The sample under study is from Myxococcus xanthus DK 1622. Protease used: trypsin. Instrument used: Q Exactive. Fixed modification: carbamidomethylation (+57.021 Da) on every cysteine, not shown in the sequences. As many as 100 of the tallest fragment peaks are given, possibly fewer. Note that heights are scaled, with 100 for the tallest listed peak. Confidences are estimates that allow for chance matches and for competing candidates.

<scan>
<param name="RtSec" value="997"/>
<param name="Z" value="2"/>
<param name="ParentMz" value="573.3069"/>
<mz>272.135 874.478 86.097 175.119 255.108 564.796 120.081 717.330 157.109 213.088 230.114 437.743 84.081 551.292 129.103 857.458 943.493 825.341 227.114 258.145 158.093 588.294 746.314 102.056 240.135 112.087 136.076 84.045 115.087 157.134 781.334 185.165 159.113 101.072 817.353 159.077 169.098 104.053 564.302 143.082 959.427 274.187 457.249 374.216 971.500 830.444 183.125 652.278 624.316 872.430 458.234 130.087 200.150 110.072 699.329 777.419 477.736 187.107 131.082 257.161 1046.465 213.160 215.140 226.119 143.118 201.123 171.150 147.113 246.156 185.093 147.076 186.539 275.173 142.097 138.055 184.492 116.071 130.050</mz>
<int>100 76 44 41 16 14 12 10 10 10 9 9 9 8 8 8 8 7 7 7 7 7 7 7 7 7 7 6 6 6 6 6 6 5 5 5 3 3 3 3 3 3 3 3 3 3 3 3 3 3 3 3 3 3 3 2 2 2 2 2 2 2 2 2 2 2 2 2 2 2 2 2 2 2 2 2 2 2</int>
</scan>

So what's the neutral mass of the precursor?
First m/z − 1.00728, then × 2: 1144.599 Da.

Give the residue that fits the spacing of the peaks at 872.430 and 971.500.
Gap 99.070: valine (V), residue mass 99.068.

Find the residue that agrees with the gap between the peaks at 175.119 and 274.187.
Observed 99.068, residue mass 99.068, matched to valine (V).

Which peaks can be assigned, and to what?
m/z 112.09: imm. R-NH3
m/z 120.08: imm. F
m/z 131.08: int. TG-CO
m/z 157.11: y1-H2O
m/z 158.09: y1-NH3
m/z 159.08: int. TG
m/z 175.12: y1
m/z 185.09: int. DP-CO
m/z 201.12: int. TV
m/z 213.09: int. DP
m/z 255.11: b2-NH3
m/z 257.16: y2-NH3
m/z 272.14: b2
m/z 274.19: y2
m/z 437.74: y8^2
m/z 477.74: b9-NH3^2
m/z 564.30: precursor-H2O^2
m/z 564.80: precursor-NH3^2
m/z 624.32: b6
m/z 777.42: y7
m/z 857.46: y8-NH3
m/z 872.43: b8
m/z 874.48: y8
m/z 971.50: b9

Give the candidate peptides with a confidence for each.
RDPPTGFTVR, 0.98